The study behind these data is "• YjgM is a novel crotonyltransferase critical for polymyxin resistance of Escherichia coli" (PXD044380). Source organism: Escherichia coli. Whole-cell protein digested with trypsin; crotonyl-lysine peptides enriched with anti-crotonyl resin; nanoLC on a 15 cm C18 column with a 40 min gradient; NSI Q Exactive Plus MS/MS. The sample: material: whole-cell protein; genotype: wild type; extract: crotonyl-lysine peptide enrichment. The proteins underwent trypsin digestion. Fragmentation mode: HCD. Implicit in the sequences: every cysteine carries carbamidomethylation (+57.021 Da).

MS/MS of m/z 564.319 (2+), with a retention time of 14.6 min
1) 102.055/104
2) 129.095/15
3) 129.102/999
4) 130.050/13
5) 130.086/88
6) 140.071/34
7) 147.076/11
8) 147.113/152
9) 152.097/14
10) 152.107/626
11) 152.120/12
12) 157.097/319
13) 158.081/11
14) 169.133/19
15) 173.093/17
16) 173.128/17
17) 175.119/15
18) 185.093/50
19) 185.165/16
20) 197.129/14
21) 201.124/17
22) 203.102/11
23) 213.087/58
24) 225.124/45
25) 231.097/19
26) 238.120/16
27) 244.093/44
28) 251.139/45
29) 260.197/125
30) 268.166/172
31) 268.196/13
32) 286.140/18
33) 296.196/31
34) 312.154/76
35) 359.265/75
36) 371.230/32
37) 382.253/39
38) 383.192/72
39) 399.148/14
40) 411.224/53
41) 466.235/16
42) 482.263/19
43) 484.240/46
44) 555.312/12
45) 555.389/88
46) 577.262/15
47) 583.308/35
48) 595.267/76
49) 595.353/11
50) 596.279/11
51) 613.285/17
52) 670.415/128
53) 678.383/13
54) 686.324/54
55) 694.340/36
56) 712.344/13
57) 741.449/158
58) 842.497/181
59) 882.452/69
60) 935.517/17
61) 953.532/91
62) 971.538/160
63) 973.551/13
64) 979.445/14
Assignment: GVETADK(cr)VLK (prob. 0.99)
PTMs: crotonylation on K7
Molecular formula: C50H86N12O17
Calculated monoisotopic mass: 1126.6234 Da
Bonds covered: 8 of 9
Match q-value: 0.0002
Protein match: Ribose import binding protein RbsB (rbsB, P02925)
Residues: 269-278
Species: Escherichia coli
Neutral mass: 1126.623 Da
Peaks accounted for:
| m/z | ion |
|---|---|
| 102.055 | immonium E |
| 129.102 | a2 |
| 130.086 | y1-NH3 |
| 147.113 | y1 |
| 157.097 | b2 |
| 173.093 | internal-TA |
| 203.102 | internal-ET-CO |
| 213.087 | internal-ET-H2O |
| 231.097 | internal-ET |
| 260.197 | y2 |
| 286.140 | b3 |
| 296.196 | internal-K(cr)V |
| 312.154 | internal-DK(cr) |
| 359.265 | y3 |
| 371.230 | y6++ |
| 383.192 | internal-ADK(cr) |
| 411.224 | internal-DK(cr)V |
| 482.263 | b9-H2O++ |
| 484.240 | internal-TADK(cr) |
| 555.312 | p-H2O++ |
| 555.389 | y4 |
| 670.415 | y5 |
| 741.449 | y6 |
| 842.497 | y7 |
| 953.532 | y8-H2O |
| 971.538 | y8 |